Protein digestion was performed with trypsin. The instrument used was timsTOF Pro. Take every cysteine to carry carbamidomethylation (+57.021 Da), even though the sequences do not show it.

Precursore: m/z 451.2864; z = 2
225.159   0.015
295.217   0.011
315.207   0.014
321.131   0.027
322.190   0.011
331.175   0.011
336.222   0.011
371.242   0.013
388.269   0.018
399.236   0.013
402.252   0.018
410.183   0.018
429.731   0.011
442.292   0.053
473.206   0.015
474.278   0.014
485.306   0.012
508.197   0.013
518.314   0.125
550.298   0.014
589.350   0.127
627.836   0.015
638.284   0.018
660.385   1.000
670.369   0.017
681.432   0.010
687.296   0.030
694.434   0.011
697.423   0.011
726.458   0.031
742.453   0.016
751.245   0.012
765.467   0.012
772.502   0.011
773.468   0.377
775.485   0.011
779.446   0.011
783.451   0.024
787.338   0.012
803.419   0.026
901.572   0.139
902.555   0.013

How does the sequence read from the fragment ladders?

For the precursor at m/z 451.2864 in charge state 2+, the neutral mass is 900.558 Da.

y series | from C-terminus | start H2O + H+ (19.018):
y ion 371.242: +352.224 = an unresolved gap
y ion 518.314: +147.072 = F
y ion 589.350: +71.036 = A
y ion 660.385: +71.035 = A
y ion 773.468: +113.083 = L/I
Step from the last y ion to MH+: 128.10 = K

Sequence with mass gaps: KLAAF<gap 352.224>. L = Leu or Ile.

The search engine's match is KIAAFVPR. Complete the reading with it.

352.224 = VPR (calculated 352.222)
Peptide mass: 900.555 Da (calculated).

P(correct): 99%
Peak annotations: 660.385 = y6; 773.468 = y7; 901.572 = p; 589.350 = y5; 518.314 = y4; 225.159 = b2-NH3; 371.242 = y3; 295.217 = b3-H2O